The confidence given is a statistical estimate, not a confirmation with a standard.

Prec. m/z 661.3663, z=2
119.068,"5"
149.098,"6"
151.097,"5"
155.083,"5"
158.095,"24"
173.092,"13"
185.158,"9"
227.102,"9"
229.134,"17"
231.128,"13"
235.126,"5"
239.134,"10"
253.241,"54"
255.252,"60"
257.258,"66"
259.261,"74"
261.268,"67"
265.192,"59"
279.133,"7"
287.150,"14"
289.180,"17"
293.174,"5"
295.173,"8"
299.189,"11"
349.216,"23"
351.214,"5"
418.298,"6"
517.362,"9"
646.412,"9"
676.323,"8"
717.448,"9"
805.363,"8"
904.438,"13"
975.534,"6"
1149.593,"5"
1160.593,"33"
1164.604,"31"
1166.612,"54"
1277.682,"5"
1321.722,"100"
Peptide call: (tmtpro)-LVEAEETAR
Posterior probability: 90%
Other candidates: none
Modified residues: a TMTpro tag on the N-terminus
Theoretical neutral mass: 1320.7210 Da
Matched intensity: 24%
Bonds covered: 5 of 8
Species: Cricetulus griseus
Observed mass: 1320.718 Da
Order not fixed by the main ion series: T7-R9
Peak assignments:
676.32  y6
805.36  y7
904.44  y8
418.30  b1
517.36  b2
646.41  b3
717.45  b4
975.53  b6
158.10  y1-17
229.13  y2-17
1321.72  prec

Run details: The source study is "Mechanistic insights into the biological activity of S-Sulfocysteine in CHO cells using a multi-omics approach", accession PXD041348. Species sampled: Cricetulus griseus. The sample: run type: fraction series; strain: CHO-K1 GS; material: cells; extract: tryptic peptides, high pH reversed-phase fraction; fraction: fraction 1. Digestion was done with trypsin. The mass spectrometer used for acquisition was timsTOF Pro.